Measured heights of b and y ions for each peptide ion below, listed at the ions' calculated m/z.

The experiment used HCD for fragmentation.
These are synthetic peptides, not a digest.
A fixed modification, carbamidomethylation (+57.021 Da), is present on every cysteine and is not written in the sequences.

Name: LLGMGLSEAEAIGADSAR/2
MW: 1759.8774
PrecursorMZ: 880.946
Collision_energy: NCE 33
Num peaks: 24
175.119 21 y(1)
227.175 18 b(2)
246.156 2 y(2)
284.197 46 b(3)
333.188 35 y(3)
415.237 2 b(4)
448.215 8 y(4)
472.259 9 b(5)
519.252 6 y(5)
576.274 52 y(6)
585.343 1 b(6)
689.358 26 y(7)
760.395 41 y(8)
872.455 10 b(9)
889.437 36 y(9)
960.474 52 y(10)
1089.517 39 y(11)
1176.549 100 y(12)
1242.640 4 b(13)
1289.633 17 y(13)
1346.655 52 y(14)
1477.695 5 y(15)
1534.717 24 y(16)
1586.773 2 b(17)

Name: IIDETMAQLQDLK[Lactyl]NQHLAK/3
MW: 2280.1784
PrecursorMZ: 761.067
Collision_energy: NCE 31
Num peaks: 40
147.113 32 y(1)
218.150 45 y(2)
227.175 100 b(2)
331.234 36 y(3)
342.202 50 b(3)
355.701 1 y(6)++
455.759 1 y(7)++
468.293 51 y(4)
471.245 8 b(4)
512.301 8 y(8)++
569.814 5 y(9)++
572.293 11 b(5)
596.352 19 y(5)
633.844 3 y(10)++
690.386 19 y(11)++
703.333 10 b(6)
710.394 61 y(6)
754.415 22 y(12)++
774.370 4 b(7)
789.934 37 y(13)++
855.454 37 y(14)++
902.429 16 b(8)
905.978 12 y(15)++
907.454 4 b(15)++
910.510 43 y(7)
970.499 18 y(16)++
975.983 2 b(16)++
1015.513 8 b(9)
1023.595 44 y(8)
1028.012 78 y(17)++
1032.525 4 b(17)++
1084.554 5 y(18)++
1138.621 81 y(9)
1143.571 1 b(10)
1258.598 1 b(11)
1266.680 63 y(10)
1379.764 53 y(11)
1507.823 17 y(12)
1578.860 22 y(13)
1709.900 5 y(14)

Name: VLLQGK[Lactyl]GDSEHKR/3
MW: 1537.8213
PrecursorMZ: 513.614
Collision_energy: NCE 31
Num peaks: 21
175.119 82 y(1)
213.160 84 b(2)
220.640 3 y(3)++
303.214 13 y(2)
326.244 7 b(3)
328.677 6 y(5)++
414.702 6 y(7)++
440.273 19 y(3)
511.324 1 b(5)
543.270 62 y(9)++
569.315 5 y(4)
607.300 40 y(10)++
656.347 21 y(5)
663.842 100 y(11)++
720.384 19 y(12)++
771.374 12 y(6)
828.396 23 y(7)
883.488 1 b(8)
1028.512 3 y(8)
1085.533 24 y(9)
1213.592 1 y(10)

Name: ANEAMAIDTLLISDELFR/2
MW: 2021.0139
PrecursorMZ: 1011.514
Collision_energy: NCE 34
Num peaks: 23
175.119 30 y(1)
186.087 37 b(2)
315.130 56 b(3)
322.187 8 y(2)
386.167 30 b(4)
435.271 12 y(3)
517.208 15 b(5)
564.314 43 y(4)
588.245 13 b(6)
679.341 10 y(5)
701.329 6 b(7)
766.373 45 y(6)
879.457 42 y(7)
917.403 4 b(9)
992.541 53 y(8)
1105.625 22 y(9)
1206.673 54 y(10)
1321.700 100 y(11)
1434.784 58 y(12)
1505.821 64 y(13)
1636.861 26 y(14)
1707.899 7 y(15)
1836.941 3 y(16)

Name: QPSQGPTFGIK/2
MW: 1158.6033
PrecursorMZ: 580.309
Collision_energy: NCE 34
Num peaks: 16
147.113 79 y(1)
226.119 9 b(2)
260.197 12 y(2)
313.151 25 b(3)
317.218 36 y(3)
331.697 1 y(6)++
464.287 30 y(4)
516.280 8 y(10)++
565.334 9 y(5)
662.387 52 y(6)
719.409 100 y(7)
843.400 3 b(8)
847.467 6 y(8)
934.499 46 y(9)
1013.505 3 b(10)
1031.552 3 y(10)

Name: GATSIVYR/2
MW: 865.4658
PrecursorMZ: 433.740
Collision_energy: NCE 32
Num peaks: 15
129.066 25 b(2)
175.119 31 y(1)
230.114 13 b(3)
275.671 4 y(4)++
317.146 3 b(4)
319.187 2 y(5)++
338.182 28 y(2)
369.711 2 y(6)++
430.230 1 b(5)
437.251 100 y(3)
529.298 1 b(6)
550.335 62 y(4)
637.367 61 y(5)
692.361 1 b(7)
738.414 27 y(6)

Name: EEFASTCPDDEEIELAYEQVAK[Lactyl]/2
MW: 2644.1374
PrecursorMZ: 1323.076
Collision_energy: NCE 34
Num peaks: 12
259.092 100 b(2)
406.161 79 b(3)
477.198 23 b(4)
564.230 23 b(5)
646.341 18 y(5)
809.404 58 y(6)
880.441 52 y(7)
993.525 19 y(8)
1122.568 31 y(9)
1235.652 26 y(10)
1493.737 20 y(12)
1820.844 65 y(15)

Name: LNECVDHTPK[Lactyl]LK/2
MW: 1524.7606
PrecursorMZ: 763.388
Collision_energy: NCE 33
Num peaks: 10
147.113 35 y(1)
228.134 40 b(2)
260.197 24 y(2)
357.177 25 b(3)
460.313 7 y(3)
557.366 100 y(4)
658.413 31 y(5)
795.472 29 y(6)
910.499 28 y(7)
1009.568 21 y(8)

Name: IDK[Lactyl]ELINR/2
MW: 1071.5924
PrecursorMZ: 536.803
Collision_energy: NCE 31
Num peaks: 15
175.119 53 y(1)
229.118 44 b(2)
258.169 4 y(4)++
289.162 35 y(2)
402.246 44 y(3)
422.748 18 y(6)++
429.234 21 b(3)
449.748 2 b(7)++
480.261 11 y(7)++
515.330 45 y(4)
558.277 20 b(4)
644.373 100 y(5)
671.361 12 b(5)
844.489 42 y(6)
959.516 79 y(7)

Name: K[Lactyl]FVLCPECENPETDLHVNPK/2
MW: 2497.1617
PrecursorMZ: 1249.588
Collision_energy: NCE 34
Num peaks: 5
147.113 15 y(1)
244.166 22 y(2)
348.192 56 b(2)
447.260 100 b(3)
1149.590 29 y(10)

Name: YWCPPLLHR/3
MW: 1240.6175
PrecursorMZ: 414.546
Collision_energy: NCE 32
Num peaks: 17
156.593 5 y(2)++
175.119 67 y(1)
213.135 4 y(3)++
312.178 24 y(2)
318.203 28 y(5)++
350.150 35 b(2)
366.729 100 y(6)++
425.262 59 y(3)
446.745 23 y(7)++
510.181 13 b(3)
538.346 19 y(4)
539.784 4 y(8)++
607.233 9 b(4)
635.399 81 y(5)
704.286 8 b(5)
732.452 46 y(6)
817.370 2 b(6)

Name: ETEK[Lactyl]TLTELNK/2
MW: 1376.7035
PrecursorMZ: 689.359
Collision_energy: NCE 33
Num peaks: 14
147.113 28 y(1)
231.098 18 b(2)
261.156 42 y(2)
374.240 32 y(3)
503.282 20 y(4)
509.793 5 y(8)++
559.285 4 b(9)++
560.256 3 b(4)
604.330 58 y(5)
717.414 55 y(6)
818.462 100 y(7)
875.436 3 b(7)
1018.578 35 y(8)
1147.620 13 y(9)

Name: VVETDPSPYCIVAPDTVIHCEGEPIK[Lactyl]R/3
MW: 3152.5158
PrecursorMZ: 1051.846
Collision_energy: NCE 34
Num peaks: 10
175.119 38 y(1)
199.144 100 b(2)
328.187 30 b(3)
375.235 13 y(2)
429.234 15 b(4)
544.261 25 b(5)
585.372 75 y(4)
771.436 49 y(6)
900.479 25 y(7)
1363.152 53 y(23)++

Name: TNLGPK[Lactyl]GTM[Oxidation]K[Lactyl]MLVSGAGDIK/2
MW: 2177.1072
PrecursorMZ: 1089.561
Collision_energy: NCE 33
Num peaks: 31
147.113 18 y(1)
216.098 53 b(2)
260.197 41 y(2)
329.182 10 b(3)
375.224 4 y(3)
386.203 9 b(4)
432.245 21 y(4)
483.256 3 b(5)
503.282 11 y(5)
560.304 34 y(6)
594.800 2 b(10)++
647.336 100 y(7)
669.344 3 y(12)++
683.372 4 b(6)
740.394 5 b(7)
746.404 40 y(8)
841.441 1 b(8)
848.436 3 y(15)++
859.488 36 y(9)
896.963 36 y(16)++
925.474 13 y(17)++
982.016 3 y(18)++
988.477 2 b(9)
990.529 29 y(10)
1190.645 22 y(11)
1337.680 12 y(12)
1438.728 9 y(13)
1495.750 37 y(14)
1695.866 4 y(15)
1792.918 6 y(16)
1849.940 4 y(17)